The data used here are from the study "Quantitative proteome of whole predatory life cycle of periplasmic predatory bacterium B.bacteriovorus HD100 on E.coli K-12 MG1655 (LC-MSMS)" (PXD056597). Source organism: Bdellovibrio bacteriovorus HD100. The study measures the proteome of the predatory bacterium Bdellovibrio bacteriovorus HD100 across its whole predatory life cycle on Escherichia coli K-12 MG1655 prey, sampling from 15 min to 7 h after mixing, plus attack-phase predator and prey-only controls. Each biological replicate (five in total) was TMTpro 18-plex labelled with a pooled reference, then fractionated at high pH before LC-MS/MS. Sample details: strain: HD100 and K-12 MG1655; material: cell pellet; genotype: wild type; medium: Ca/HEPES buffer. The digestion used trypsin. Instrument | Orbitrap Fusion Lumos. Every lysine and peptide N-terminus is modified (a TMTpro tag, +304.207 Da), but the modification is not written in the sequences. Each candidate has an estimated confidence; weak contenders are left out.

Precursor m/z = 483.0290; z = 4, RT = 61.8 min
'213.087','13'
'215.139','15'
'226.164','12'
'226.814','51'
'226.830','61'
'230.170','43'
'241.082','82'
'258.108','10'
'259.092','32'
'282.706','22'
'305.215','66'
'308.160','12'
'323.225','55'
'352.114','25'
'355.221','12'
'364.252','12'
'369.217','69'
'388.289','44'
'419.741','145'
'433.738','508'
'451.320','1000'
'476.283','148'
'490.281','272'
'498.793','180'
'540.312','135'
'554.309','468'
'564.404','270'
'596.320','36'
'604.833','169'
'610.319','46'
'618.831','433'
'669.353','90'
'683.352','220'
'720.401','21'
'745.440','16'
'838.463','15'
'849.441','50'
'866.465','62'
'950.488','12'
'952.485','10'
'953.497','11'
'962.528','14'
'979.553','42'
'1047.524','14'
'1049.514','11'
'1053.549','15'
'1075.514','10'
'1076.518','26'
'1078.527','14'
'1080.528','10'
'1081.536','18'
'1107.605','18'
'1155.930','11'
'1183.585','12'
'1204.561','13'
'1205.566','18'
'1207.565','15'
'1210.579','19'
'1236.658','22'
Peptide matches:
1. RFEEIQEEIK	high, 99%
Mods: only the fixed ones; Chemical formula: C74[13C]14H143N17[15N]4O26; Mass error: +0.2 ppm; Bonds covered: 7 of 9; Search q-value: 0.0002; Protein match: Chaperone protein DnaK (dnaK, Q6MNF8); Location: 76-85; Protein's organism: Bdellovibrio bacteriovorus; Residues whose order the peaks leave open: R1-E3
Peak assignments:
226.16 → y1 2+
241.08 → internal EE-H2O
258.11 → internal QE
259.09 → internal EE
282.71 → y2 2+
305.22 → cleaved tag
369.22 → b3 2+
433.74 → b4 2+
451.32 → y1
490.28 → b5 2+
554.31 → b6 2+
564.40 → y2
610.32 → b7-NH3 2+
618.83 → b7 2+
683.35 → b8 2+
720.40 → b3-NH3
849.44 → b4-NH3
866.47 → b4
962.53 → b5-NH3
979.55 → b5
1107.61 → b6
1236.66 → b7